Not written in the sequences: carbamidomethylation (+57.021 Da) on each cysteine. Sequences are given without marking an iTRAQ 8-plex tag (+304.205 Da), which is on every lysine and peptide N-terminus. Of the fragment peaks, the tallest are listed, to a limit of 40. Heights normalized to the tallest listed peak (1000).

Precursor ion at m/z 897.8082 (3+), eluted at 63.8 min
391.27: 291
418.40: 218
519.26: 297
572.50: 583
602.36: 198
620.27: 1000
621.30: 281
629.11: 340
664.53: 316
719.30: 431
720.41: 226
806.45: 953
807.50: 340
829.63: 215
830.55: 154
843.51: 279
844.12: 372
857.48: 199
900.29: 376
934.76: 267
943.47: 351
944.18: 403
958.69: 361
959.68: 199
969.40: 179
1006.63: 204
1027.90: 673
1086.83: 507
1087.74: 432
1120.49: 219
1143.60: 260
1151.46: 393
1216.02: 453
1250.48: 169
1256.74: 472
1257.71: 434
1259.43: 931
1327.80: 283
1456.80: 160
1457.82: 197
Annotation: {"y3": 391.27, "y4": 519.26, "y5": 620.27, "y6": 719.30, "y7": 806.45, "y9": 1006.63, "y11": 1120.49, "b1": 418.40, "b3": 602.36, "b5": 829.63, "b6": 958.69, "b8": 1143.60, "b8++": 572.50, "b9": 1256.74, "b10": 1327.80, "b10++": 664.53, "b11": 1456.80, "b14++": 843.51, "b15++": 900.29, "b16++": 943.47, "b20++": 1151.46, "b21++": 1216.02, "b22++": 1259.43, "b16-H2O++": 934.76, "b19++ or b7": 1086.83, "y5 13C": 621.30, "y6 13C": 720.41, "y7 13C": 807.50, "b6 13C": 959.68, "b9 13C": 1257.71}
What it could be:
* ILANLEQGLAEDGGLSSVTQESR - 0.99
Modifications: only the fixed ones
Backbone bonds with an ion: 18 of 22
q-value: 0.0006
Precursor neutral mass: 2690.403 Da
Order not shown by the fragments: L2-A3, N4-L5, Q7-G8

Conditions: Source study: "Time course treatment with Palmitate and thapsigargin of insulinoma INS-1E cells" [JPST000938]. This sample is of Rattus rattus origin. Sample details: material: INS-1E insulinoma cells; strain: INS-1E. The digestion used trypsin. Instrument = LTQ Orbitrap Velos; fragmentation = CID. Fragment m/z values are accurate only to about 0.5.